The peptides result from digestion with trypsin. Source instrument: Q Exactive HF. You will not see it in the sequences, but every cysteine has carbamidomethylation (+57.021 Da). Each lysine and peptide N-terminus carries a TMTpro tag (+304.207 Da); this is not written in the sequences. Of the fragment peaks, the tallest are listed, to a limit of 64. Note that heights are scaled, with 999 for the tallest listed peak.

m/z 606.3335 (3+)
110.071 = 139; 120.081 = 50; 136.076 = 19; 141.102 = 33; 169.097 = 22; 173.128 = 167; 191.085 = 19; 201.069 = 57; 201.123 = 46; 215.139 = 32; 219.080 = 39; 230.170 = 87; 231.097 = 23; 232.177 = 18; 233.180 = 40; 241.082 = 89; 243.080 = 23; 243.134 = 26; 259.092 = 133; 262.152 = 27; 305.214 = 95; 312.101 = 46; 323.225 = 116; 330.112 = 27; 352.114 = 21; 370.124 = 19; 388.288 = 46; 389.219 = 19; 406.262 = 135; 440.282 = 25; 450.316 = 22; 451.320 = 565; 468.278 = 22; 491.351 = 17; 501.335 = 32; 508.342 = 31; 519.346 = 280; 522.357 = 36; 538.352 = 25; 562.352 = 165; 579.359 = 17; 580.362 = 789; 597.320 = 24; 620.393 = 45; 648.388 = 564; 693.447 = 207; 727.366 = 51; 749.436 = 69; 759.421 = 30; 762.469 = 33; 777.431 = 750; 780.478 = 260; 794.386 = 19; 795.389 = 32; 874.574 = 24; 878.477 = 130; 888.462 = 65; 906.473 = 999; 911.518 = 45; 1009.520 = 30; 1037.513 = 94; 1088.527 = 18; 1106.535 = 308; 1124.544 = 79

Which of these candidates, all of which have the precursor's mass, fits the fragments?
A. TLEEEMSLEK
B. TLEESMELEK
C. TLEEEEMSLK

A

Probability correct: 0.99
Fragment ions: int(SL-CO) at 173.13, int(MS-CO) at 191.09, int(MS-H2O) at 201.07, int(SL) at 201.12, int(LE-CO) at 215.14, int(MS) at 219.08, int(EE-CO) at 231.10, int(EE-H2O) at 241.08, int(LE) at 243.13, int(EE) at 259.09, cleaved tag at 305.21, b1 at 406.26, y1 at 451.32, a2 at 491.35, b2-H2O at 501.34, b2 at 519.35, y2-H2O at 562.35, y2 at 580.36, a3 at 620.39, b3 at 648.39, y3 at 693.45, a4 at 749.44, b4-H2O at 759.42, y4-H2O at 762.47, b4 at 777.43, y4 at 780.48, a5 at 878.48, b5-H2O at 888.46, b5 at 906.47, y5 at 911.52, a6 at 1009.52, b6 at 1037.51, b7-H2O at 1106.54, b7 at 1124.54